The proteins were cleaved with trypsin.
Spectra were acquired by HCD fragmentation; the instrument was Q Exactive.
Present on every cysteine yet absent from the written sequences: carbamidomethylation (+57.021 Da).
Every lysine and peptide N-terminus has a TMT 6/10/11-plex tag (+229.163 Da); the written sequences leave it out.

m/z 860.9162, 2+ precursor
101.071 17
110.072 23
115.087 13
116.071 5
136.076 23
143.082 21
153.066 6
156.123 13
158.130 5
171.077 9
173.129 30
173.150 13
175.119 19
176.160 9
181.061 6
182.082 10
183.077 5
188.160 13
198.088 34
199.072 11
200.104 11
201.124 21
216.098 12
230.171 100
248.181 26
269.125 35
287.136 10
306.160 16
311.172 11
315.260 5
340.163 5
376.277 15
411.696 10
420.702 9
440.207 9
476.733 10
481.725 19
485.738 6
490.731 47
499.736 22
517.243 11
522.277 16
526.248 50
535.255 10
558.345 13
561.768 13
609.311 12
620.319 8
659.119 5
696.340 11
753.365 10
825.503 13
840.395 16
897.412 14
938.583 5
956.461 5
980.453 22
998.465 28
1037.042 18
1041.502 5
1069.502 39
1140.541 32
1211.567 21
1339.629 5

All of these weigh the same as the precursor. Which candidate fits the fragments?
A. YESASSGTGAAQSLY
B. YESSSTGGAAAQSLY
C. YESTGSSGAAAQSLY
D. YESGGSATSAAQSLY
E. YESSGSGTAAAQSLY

Answer E: YESSGSGTAAAQSLY.

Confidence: almost certain, 99%
Fragment annotation: immonium Q at 101.071 | immonium Y at 136.076 | y1 at 182.082 | tag ion at 230.171 | int. AQS-H2O at 269.125 | int. AQS at 287.136 | b2 at 522.277 | b3 at 609.311 | b4 at 696.340 | b5 at 753.365 | b6 at 840.395 | b7 at 897.412 | b8-H2O at 980.453 | b8 at 998.465 | a9 at 1041.502 | b9 at 1069.502 | b10 at 1140.541 | b11 at 1211.567 | b12 at 1339.629